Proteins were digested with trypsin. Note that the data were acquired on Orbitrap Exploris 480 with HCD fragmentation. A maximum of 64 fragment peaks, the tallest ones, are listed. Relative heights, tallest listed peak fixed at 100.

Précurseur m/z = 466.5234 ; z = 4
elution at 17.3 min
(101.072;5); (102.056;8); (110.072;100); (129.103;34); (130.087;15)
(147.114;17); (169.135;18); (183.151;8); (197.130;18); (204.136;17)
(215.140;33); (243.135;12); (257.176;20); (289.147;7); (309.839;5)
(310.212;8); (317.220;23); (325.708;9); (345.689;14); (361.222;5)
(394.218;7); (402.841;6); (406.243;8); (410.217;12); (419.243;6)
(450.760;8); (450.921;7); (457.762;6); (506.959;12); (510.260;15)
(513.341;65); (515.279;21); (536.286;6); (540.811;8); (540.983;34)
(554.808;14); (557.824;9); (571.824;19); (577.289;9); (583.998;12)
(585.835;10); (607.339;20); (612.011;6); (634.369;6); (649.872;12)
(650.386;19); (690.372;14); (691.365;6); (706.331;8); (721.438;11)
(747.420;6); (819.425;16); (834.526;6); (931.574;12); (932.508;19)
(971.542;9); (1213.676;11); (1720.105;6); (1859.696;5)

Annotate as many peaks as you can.
147.114 [y1], 204.136 [y2], 317.220 [y3], 513.341 [y5], 257.176 [y5²⁺], 325.708 [y6²⁺], 721.438 [y7], 361.222 [y7²⁺], 834.526 [y8], 931.574 [y9], 540.983 [y15³⁺], 583.998 [y16³⁺], 243.135 [b2], 536.286 [b4], 690.372 [b6], 345.689 [b6²⁺], 819.425 [b7], 410.217 [b7²⁺], 932.508 [b8], 515.279 [b9²⁺], 571.824 [b10²⁺], 1213.676 [b11], 607.339 [b11²⁺], 450.921 [b12³⁺], 129.103 [y1-H2O], 130.087 [y1-NH3], 215.140 [a2], 169.135 [int PV-CO], 197.130 [int PV], 310.212 [int PVL], 419.243 [int PLAH], 102.056 [immonium E], 110.072 [immonium H]

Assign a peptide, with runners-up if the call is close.
LEHRPGELPLAHPVLGK
Posterior probability: 0.99